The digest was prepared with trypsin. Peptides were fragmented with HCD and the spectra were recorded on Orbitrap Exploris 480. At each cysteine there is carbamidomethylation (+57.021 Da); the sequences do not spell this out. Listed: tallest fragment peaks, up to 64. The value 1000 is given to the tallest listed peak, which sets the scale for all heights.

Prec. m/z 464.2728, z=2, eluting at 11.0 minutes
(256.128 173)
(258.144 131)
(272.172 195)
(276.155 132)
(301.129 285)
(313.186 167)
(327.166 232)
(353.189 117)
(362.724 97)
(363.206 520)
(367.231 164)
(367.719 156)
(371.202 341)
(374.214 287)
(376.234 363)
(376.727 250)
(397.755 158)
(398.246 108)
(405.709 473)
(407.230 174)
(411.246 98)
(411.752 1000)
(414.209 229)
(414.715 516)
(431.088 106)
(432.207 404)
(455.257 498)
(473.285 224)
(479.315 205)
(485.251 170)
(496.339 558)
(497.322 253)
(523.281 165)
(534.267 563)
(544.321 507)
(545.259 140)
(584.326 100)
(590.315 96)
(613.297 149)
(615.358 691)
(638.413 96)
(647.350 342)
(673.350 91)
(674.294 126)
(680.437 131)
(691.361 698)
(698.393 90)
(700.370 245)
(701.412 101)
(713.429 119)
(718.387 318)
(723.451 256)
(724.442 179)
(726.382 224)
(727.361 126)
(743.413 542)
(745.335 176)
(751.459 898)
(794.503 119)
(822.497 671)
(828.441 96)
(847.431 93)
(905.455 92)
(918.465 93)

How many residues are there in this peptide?
Peptide length = 9 residues.

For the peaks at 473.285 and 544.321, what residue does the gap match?
A residue mass of 71.037, that of alanine (A), matches the observed gap of 71.036.

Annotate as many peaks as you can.
374.21 (y3 +AQR) | 473.29 (y4 +V) | 544.32 (y5 +A) | 615.36 (y6 +A) | 743.41 (y7 +Q) | 313.19 (b3 +ALQ) | 455.26 (b5 +AA) | 726.38 (y7-NH3)

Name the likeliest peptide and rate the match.
ALQAAVAQR
Posterior probability: 99%

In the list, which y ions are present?
y3, y4, y5, y6 and y7.

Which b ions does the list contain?
b3 and b5.

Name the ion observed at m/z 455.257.
m/z 455.257 is b5: the first 5 residues (ALQAA), charge 1+.